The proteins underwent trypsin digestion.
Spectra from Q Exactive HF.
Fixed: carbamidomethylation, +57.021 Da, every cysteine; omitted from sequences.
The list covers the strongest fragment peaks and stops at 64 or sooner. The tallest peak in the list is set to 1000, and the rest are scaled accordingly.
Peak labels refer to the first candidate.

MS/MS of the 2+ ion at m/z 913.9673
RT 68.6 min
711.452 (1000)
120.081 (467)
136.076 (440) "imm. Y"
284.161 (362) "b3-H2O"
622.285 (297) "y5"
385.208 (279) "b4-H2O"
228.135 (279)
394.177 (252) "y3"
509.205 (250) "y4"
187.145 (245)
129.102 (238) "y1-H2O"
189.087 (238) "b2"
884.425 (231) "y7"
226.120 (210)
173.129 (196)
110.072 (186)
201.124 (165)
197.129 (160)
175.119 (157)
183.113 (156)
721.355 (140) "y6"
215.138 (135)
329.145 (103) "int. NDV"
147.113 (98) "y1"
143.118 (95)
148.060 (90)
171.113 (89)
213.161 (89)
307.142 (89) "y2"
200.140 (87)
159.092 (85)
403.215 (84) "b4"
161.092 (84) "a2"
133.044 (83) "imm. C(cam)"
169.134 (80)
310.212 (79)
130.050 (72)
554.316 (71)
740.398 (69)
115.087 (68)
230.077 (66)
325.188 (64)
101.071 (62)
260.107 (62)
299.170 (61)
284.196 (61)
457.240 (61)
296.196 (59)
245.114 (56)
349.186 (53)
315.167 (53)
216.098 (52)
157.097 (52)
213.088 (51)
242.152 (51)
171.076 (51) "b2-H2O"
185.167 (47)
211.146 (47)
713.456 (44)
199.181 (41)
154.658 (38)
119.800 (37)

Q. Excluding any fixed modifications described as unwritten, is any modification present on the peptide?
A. No modification to report.

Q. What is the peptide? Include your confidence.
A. TSITINDVVYVIDSCK [secure, 99%]

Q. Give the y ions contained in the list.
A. y1, y2, y3, y4, y5, y6 and y7.

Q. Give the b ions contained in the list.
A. b2 and b4.

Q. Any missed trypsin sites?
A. Zero missed sites.